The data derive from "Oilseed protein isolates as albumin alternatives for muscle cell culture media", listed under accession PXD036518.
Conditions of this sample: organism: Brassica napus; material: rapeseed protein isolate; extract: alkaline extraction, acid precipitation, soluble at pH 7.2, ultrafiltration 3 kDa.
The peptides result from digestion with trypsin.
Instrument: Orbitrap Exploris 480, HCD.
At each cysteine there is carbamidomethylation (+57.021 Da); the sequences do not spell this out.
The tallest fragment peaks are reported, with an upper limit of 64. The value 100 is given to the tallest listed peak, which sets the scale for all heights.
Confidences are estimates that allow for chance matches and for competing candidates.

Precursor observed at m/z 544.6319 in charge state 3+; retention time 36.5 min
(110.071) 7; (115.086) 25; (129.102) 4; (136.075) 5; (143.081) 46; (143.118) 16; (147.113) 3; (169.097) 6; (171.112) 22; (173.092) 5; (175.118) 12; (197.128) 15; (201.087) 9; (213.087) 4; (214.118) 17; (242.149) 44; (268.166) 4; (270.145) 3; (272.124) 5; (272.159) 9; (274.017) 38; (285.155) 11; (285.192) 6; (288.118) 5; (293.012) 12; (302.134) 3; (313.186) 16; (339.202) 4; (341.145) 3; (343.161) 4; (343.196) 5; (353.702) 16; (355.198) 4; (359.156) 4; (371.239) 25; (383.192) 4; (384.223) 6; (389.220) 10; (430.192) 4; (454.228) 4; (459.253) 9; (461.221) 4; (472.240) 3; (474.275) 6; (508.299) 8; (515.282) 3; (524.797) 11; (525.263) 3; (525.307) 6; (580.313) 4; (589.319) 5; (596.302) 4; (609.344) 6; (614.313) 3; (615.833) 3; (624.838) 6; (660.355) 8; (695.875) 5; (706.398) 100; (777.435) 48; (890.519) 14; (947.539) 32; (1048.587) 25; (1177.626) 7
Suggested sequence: AAVAAAETGLAPTHPVR (99%)
Chemical formula: C71H118N22O22
Calculated monoisotopic mass: 1630.8791 Da
Mass error: -3.2 ppm
Explained intensity: 83%
Precursor neutral mass: 1630.874 Da
Order not shown by the fragments: P15-V16
Annotation: 110.07 is imm. H; 115.09 is a2; 143.08 is b2; 143.12 is AV-CO internal; 169.10 is AP internal; 171.11 is AV internal; 173.09 is AE-CO internal; 175.12 is y1; 197.13 is PV internal; 201.09 is AE internal; 214.12 is AAA internal; 242.15 is b3; 270.15 is APT internal; 272.12 is AAE internal; 272.16 is TGL internal; 285.19 is a4; 288.12 is ETG internal; 302.13 is AET internal; 313.19 is b4; 339.20 is GLAP internal; 343.16 is AAAE internal; 343.20 is TGLA internal; 353.70 is y6++; 359.16 is AETG internal; 371.24 is y3; 384.22 is b5; 389.22 is y7++; 474.28 is y9++; 508.30 is y4; 524.80 is y10++; 580.31 is y11-H2O++; 589.32 is y11++; 609.34 is y5; 615.83 is y12-H2O++; 624.84 is y12++; 660.36 is y13++; 695.88 is y14++; 706.40 is y6; 777.44 is y7; 890.52 is y8; 947.54 is y9; 1048.59 is y10; 1177.63 is y11